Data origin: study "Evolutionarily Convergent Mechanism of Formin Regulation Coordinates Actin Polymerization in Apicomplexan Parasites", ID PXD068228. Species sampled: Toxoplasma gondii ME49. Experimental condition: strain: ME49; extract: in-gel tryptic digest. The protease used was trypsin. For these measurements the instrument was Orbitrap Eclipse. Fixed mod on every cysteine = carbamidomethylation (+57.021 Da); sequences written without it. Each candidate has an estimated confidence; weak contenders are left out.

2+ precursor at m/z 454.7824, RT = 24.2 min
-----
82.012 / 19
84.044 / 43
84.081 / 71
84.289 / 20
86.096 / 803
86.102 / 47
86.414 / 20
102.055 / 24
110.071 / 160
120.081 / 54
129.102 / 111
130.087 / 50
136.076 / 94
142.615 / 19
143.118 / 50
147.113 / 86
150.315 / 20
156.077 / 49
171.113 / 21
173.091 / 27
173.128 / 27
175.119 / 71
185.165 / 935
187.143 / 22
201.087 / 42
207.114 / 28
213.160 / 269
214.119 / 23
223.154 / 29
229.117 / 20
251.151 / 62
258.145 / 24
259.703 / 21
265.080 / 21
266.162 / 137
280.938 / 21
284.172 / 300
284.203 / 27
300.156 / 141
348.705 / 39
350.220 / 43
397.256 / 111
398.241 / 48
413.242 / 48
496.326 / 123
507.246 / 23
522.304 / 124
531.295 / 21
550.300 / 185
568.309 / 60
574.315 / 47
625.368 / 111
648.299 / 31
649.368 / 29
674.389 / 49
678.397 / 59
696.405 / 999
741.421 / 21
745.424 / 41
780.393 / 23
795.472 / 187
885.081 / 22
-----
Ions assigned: 84.044 (E-H2O immonium) | 84.081 (K-NH3 immonium) | 86.096 (L/I immonium) | 102.055 (E immonium) | 110.071 (H immonium) | 129.102 (y1-H2O) | 130.087 (y1-NH3) | 143.118 (int VA-CO) | 147.113 (y1) | 171.113 (int VA) | 173.091 (int AE-CO) | 185.165 (a2) | 201.087 (int AE) | 213.160 (b2) | 223.154 (int LH-CO) | 229.117 (int EV) | 251.151 (int LH) | 266.162 (y2-H2O) | 284.172 (y2) | 300.156 (int VAE) | 348.705 (y6²⁺) | 350.220 (int VLH) | 397.256 (y3) | 398.241 (y7²⁺) | 413.242 (b4) | 496.326 (y4) | 625.368 (y5) | 678.397 (y6-H2O) | 696.405 (y6) | 795.472 (y7)
Best match: LVAEVLHK (prob. 0.99)
Mods: none | Calculated mass: 907.5491 Da | Precursor error: +1.3 ppm | Intensity explained: 80% | Bonds covered: 7 of 7 | From protein: N-acyl-phosphatidylethanolamine-hydrolyzing phospholipase D family protein (TGME49_320490, A0A125YX08) | Neutral mass: 907.550 Da